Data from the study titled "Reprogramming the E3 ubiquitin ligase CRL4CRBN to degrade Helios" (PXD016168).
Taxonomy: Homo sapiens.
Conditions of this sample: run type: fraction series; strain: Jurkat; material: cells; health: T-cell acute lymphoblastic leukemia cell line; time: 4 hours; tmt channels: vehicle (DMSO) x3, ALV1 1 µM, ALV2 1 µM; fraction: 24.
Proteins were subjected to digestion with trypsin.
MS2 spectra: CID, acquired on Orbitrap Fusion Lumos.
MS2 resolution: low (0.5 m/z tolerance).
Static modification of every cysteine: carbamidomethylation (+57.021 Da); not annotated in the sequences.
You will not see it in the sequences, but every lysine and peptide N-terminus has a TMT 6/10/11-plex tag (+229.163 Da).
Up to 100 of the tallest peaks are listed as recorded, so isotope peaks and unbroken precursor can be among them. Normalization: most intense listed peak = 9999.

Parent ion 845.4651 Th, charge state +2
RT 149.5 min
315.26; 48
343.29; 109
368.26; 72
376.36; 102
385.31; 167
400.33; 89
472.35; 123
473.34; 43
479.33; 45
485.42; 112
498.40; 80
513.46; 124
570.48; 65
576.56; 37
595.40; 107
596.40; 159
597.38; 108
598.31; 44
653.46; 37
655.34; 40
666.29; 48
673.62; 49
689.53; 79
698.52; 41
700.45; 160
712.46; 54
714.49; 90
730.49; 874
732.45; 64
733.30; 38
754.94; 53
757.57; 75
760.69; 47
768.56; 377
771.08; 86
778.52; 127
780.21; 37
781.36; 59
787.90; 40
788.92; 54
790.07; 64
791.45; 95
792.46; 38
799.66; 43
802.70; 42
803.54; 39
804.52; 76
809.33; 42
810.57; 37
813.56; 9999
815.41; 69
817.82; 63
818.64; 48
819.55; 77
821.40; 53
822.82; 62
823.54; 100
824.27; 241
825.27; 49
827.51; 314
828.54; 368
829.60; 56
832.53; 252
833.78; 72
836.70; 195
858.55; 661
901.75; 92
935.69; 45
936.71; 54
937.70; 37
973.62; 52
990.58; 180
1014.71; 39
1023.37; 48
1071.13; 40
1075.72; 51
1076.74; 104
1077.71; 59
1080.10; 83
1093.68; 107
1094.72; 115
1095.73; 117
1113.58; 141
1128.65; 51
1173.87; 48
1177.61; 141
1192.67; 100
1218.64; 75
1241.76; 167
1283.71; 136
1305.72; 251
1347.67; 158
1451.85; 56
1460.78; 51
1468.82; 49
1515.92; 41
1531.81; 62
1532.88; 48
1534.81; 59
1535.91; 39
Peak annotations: b6 at 832.53, y7 at 858.55, b10 at 1305.72
Candidate: LGIGM(ox)DTCVIPLR
Reliability: 90%
Alternative assignments: n/a
Modifications: oxidation on M5 | Matched intensity: 6% | Cleavages seen: 2 of 12 | Organism: Homo sapiens | Residues whose order the peaks leave open: L1-D6, T7-I10, P11-R13